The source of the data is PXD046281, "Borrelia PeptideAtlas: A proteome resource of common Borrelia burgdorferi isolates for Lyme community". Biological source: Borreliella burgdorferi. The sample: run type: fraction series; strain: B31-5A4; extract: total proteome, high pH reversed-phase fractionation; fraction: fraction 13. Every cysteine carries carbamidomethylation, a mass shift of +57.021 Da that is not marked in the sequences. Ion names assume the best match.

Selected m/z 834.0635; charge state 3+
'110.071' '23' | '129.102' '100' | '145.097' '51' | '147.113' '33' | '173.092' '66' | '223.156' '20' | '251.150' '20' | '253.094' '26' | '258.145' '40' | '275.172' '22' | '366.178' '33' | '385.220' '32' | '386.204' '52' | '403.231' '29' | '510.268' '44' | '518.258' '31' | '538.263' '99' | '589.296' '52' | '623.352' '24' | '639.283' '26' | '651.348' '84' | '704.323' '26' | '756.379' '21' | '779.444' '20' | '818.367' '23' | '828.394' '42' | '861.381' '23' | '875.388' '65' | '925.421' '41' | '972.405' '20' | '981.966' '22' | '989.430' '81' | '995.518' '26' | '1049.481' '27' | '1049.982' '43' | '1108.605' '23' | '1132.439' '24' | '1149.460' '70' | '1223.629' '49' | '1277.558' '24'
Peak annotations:
ion	m/z
y1	147.113
y2	275.172
y3	403.231
y4	518.258
y5	589.296
y6	704.323
y7	818.367
y8	875.388
y9	989.430
y10	1149.460
y11	1277.558
y11++	639.283
y15++	861.381
y16++	925.421
y17++	981.966
b2	173.092
b5	538.263
b6	651.348
b7	779.444
b9	995.518
b10	1108.605
b11	1223.629
b13++	756.379
b19++	1049.481
y1-H2O	129.102
y2-NH3	258.145
y3-H2O	385.220
y3-NH3	386.204
y9-NH3	972.405
y10-NH3	1132.439
a2	145.097
a5	510.268
a6	623.352
prec-NH3+++	828.394
internal-HI-CO	223.156
internal-HI	251.150
internal-DH	253.094
internal-LDH	366.178
Imm-H	110.071
b19++ isotope	1049.982
Proposed peptide: TALDHIKSELDKCNGNDADQQK [0.99]
Molecular formula: C101H166N32O40S
Monoisotopic mass: 2499.1660 Da
Share of listed intensity explained: 100%
Backbone bonds with an ion: 17 of 21
Precursor neutral mass: 2499.169 Da
Order taken from the database: T1-A2, L3-H5, S8-E9